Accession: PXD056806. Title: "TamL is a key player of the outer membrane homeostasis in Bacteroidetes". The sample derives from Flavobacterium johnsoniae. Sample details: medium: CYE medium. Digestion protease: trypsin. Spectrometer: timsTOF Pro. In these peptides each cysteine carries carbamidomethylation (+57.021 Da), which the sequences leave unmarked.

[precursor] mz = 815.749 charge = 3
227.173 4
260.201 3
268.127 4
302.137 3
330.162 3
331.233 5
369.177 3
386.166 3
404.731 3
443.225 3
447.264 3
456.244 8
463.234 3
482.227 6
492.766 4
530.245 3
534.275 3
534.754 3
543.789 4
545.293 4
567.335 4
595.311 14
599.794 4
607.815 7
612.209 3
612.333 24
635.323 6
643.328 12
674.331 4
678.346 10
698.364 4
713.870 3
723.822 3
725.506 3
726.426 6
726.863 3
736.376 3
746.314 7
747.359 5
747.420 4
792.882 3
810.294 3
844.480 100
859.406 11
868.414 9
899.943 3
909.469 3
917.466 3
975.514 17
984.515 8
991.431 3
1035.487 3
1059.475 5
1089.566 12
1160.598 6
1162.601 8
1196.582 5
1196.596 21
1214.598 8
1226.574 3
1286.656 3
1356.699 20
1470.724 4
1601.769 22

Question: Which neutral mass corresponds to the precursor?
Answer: M = (m/z − 1.00728) × 3 = 2444.225 Da.

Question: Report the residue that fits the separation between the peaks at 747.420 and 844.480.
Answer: Measured gap 97.060 versus residue mass 97.053: a match to proline (P).

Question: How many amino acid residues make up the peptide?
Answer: It contains 23 residues.

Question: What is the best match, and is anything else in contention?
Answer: LIDNGVLCVTEAANMPSTLDAIK, probability 99%

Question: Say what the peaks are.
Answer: 227.173 [b2], 260.201 [y2], 331.233 [y3], 386.166 [internal DNGV], 456.244 [b4], 545.293 [y10 2+], 595.311 [b6-NH3], 607.815 [y12-NH3 2+], 612.333 [b6], 747.420 [y7], 844.480 [y8], 868.414 [b8-NH3], 917.466 [y17 2+], 975.514 [y9], 984.515 [b9], 1089.566 [y10], 1160.598 [y11], 1196.596 [b11-H2O], 1214.598 [b11], 1356.699 [b13], 1470.724 [b14], 1601.769 [b15]

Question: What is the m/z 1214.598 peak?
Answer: The annotation at m/z 1214.598 is b11, which stands for the first 11 residues (LIDNGVLCVTE), charge 1+.

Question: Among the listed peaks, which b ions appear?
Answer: b2, b4, b6, b9, b11, b13, b14 and b15.

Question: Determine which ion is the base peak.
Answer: m/z 844.480 corresponds to y8, i.e. the last 8 residues (PSTLDAIK), charge 1+.

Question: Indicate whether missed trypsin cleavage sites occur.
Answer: Count: 0.